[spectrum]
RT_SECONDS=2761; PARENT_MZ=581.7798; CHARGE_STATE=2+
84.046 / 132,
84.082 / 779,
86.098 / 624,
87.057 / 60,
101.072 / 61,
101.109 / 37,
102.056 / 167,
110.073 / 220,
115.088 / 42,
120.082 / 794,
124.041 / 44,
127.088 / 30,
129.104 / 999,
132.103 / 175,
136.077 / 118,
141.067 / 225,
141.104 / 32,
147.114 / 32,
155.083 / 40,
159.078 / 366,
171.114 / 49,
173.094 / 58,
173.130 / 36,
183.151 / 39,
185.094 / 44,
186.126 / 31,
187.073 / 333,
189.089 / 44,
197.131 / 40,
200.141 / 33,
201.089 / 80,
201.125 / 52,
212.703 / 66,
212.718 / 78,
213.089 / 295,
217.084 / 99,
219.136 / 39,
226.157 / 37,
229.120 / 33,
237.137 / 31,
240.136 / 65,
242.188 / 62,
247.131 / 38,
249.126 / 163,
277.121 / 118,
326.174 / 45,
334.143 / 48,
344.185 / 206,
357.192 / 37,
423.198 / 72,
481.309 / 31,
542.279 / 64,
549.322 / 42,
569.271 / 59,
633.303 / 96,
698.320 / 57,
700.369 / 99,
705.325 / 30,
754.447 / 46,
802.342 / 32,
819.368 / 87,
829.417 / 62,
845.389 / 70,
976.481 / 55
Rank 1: GEFEKNNPDL
Confidence in the match: 0.99
Calculated mass: 1161.5302 Da
Intensity explained: 52%
From protein: Deoxyribonuclease TATDN1 (TATDN1, Q6P1N9)
Precursor neutral mass: 1161.545 Da
Fragment annotation: y1 = 132.10, y2 = 247.13, y3 = 344.19, y6 = 700.37, y7 = 829.42, y8 = 976.48, b2 = 187.07, b3 = 334.14, b6 = 705.33, b7 = 819.37, y2-H2O = 229.12, y3-H2O = 326.17, b7-NH3 = 802.34, a2 = 159.08, int. KNN = 357.19, Imm-E-H2O = 84.05, Imm-K-NH3 = 84.08, Imm-L/I = 86.10, Imm-N = 87.06, Imm-K = 101.11, Imm-E = 102.06, Imm-F = 120.08

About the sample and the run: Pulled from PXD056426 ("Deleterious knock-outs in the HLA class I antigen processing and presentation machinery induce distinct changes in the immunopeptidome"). Taxonomy: Homo sapiens. Undigested sample; no protease applied. Fragment spectra were generated by HCD and measured on Q Exactive HF.